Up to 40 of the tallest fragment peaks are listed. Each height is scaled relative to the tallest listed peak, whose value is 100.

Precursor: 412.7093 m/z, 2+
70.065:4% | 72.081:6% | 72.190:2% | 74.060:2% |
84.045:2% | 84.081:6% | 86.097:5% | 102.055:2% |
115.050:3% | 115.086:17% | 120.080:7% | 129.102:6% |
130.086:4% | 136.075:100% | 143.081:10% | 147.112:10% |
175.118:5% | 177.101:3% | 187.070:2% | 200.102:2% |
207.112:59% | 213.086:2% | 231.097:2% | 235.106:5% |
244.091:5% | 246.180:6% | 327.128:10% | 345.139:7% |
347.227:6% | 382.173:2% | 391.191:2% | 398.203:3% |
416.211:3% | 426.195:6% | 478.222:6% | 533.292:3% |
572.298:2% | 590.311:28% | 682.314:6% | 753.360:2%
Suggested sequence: AYGGETVK [99%]
Modifications: none; Calculated mass: 823.4076 Da; Precursor error: -4.3 ppm; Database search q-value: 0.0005; Source protein: Large ribosomal subunit protein bL27 (rpmA, A0A0K2G8Y6); Protein positions: 25-32; Protein's organism: Nitrospira moscoviensis; Observed mass: 823.404 Da; Order not fixed by the main ion series: A1-Y2, G4-E5
What each peak is:
- 136.075: imm Y
- 207.112: a_2
- 590.311: y_6
- 147.112: y_1
- 345.139: internal GGET
- 246.180: y_2
- 129.102: y_1-H2O
- 72.081: imm V
- 84.081: imm K-NH3
- 347.227: y_3
- 235.106: b_2
- 244.091: internal GGE
- 130.086: y_1-NH3
- 533.292: y_5
- 115.050: internal GG
- 231.097: internal ET
- 572.298: y_6-H2O
- 187.070: internal GE
- 84.045: imm E-H2O
- 213.086: internal ET-H2O
- 102.055: imm E
- 74.060: imm T

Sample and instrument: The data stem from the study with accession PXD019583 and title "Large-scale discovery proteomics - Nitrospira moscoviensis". Taxonomy: Nitrospira moscoviensis. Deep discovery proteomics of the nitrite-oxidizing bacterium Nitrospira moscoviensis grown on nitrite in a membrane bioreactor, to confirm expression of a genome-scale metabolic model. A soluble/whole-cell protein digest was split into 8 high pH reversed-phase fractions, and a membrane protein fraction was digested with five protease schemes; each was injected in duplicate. Sample conditions: run type: fraction series; strain: M-1; genome: NZ_CP011801.1; material: cells; medium: NOB mineral salts medium with nitrite; setting: membrane bioreactor, steady state; extract: soluble protein fraction, high pH reversed-phase fractionated; fraction: high pH fraction 1. Protease: trypsin. These spectra were measured on Q Exactive.